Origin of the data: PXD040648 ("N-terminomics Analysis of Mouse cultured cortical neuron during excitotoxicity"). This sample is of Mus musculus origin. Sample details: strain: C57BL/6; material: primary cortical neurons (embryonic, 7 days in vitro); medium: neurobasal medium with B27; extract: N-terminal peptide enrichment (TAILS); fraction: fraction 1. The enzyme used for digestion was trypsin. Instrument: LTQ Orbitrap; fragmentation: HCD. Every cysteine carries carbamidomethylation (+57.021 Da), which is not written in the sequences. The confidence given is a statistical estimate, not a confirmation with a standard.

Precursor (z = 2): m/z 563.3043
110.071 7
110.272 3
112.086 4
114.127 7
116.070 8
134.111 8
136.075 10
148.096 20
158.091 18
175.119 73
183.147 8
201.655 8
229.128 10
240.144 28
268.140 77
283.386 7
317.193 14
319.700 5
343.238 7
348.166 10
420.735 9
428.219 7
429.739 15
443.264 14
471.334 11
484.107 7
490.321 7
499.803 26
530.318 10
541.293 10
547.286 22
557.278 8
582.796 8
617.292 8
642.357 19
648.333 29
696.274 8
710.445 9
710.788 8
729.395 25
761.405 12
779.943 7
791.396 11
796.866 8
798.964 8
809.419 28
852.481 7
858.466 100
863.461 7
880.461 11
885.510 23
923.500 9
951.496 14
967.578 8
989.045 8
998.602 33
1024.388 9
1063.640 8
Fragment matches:
y1 175.119
y3 317.193
y5 547.286
y6 648.333
y7 761.405
y8 858.466
y8²⁺ 429.739
b2 268.140
b7 809.419
b8 880.461
b9 951.496
y1-NH3 158.091
y2-NH3 229.128
y4-H2O 428.219
y8-H2O²⁺ 420.735
b3-NH3 348.166
b7-H2O 791.396
a2 240.144
a9 923.500
R-NH3 immonium 112.086
Call: [-17.0265]-QRPLTTEAAR - 99%
PTMs: cyclisation to pyroglutamate on the N-terminus | Formula: C47H80N16O16 | Intensity explained: 55% | Order not shown by the fragments: Q1-R2, T6-E7